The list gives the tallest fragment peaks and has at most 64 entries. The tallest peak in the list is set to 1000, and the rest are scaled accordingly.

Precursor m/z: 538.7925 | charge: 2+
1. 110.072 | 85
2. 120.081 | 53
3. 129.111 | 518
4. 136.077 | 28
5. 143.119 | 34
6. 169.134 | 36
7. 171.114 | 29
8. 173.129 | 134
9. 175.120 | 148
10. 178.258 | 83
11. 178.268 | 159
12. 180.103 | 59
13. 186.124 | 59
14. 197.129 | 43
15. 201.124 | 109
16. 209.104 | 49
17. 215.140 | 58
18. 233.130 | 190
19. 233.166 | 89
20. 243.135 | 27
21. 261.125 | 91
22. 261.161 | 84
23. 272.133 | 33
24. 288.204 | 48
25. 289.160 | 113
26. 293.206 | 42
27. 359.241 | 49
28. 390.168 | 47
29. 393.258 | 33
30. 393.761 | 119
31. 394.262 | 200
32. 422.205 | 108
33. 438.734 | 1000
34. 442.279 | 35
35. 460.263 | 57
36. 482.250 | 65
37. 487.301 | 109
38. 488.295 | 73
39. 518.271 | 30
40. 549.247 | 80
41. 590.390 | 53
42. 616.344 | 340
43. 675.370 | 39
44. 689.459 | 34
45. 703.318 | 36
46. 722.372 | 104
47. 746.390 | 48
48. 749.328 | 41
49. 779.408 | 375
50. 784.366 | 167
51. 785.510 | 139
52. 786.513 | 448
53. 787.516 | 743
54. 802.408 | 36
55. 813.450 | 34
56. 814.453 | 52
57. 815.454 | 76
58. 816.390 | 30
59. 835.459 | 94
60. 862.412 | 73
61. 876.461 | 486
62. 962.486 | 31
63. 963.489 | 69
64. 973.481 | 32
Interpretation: LSPYEQAIR - very high
Molecular formula: C48H77N13O15; Monoisotopic mass: 1075.5662 Da; Share of listed intensity explained: 38%; Bonds covered: 8 of 8; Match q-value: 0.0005; Protein: Heat shock protein (Ribosome-associated) (RHE_CH04023, Q2K319); Species: Rhizobium etli; Measured neutral mass: 1075.570 Da; Residues whose order the peaks leave open: none
Explained peaks: 136.077 (immonium Y); 173.129 (a(2)); 175.120 (y(1)); 201.124 (b(2)); 288.204 (y(2)); 359.241 (y(3)); 390.168 (PYE internal); 438.734 (y(7)^2); 482.250 (y(8)^2); 487.301 (y(4)); 616.344 (y(5)); 779.408 (y(6)); 876.461 (y(7)); 963.489 (y(8))

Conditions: organism=Rhizobium etli CFN 42. Comparative proteomics of Rhizobium etli CFN42 grown free-living for 6 h in ammonium-succinate minimal medium versus bacteroids isolated from Phaseolus vulgaris nodules at 18 days post-inoculation. Protein profiles were used to identify condition-specific isoenzymes and to infer transcriptional regulatory networks for each state. Conditions of this sample: strain: CFN42; material: bacteroids from root nodules; setting: symbiosis with Phaseolus vulgaris; time: 18 days post-inoculation. The protein sample was treated with trypsin for digestion. The fragmentation method was HCD, and the measurements were made on LTQ.